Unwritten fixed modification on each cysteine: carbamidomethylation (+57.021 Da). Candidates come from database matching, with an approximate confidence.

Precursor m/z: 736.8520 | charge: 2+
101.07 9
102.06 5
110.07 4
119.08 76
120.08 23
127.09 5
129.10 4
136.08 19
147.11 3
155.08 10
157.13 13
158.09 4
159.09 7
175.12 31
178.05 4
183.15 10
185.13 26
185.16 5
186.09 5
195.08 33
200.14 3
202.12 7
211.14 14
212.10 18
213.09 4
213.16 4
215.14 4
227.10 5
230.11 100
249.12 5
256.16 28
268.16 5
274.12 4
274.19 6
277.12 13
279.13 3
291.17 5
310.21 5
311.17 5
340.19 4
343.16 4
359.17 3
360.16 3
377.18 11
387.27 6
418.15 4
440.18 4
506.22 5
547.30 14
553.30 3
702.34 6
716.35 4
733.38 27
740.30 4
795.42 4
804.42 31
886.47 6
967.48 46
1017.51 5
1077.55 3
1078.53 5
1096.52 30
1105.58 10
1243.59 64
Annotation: 101.07 (Q immonium); 102.06 (E immonium); 120.08 (F immonium); 136.08 (Y immonium); 158.09 (y1-17); 159.09 (W immonium); 175.12 (y1); 185.16 (int LV-28); 202.12 (a2); 212.10 (b2-18); 213.09 (b2-17); 213.16 (int LV); 230.11 (b2); 249.12 (int FE-28); 274.12 (int CL); 274.19 (y2); 277.12 (int FE); 359.17 (b3-18); 360.16 (b3-17); 377.18 (b3); 387.27 (y3); 418.15 (int AWC); 440.18 (int FEY); 506.22 (b4); 547.30 (y4); 716.35 (y5-17); 733.38 (y5); 804.42 (y6); 967.48 (y7); 1096.52 (y8); 1243.59 (y9)
Peptide matches:
1. TQFEYAWCLVR: very high, 99%
Modified residues: only the fixed ones
Monoisotopic mass: 1471.6918 Da
Mass error: -1.6 ppm
Bond coverage: 9 of 10
Source protein: Mitochondrial fission 1 protein (FIS1, Q9Y3D6)
Protein positions: 34-44
Residues whose order the peaks leave open: T1-Q2

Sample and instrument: Organism of origin: Homo sapiens. The sample: run type: fraction series; strain: HCCLM3; material: cells; health: hepatocellular carcinoma; method: Q Exactive, data-dependent LC-MS/MS. Fragmentation: HCD.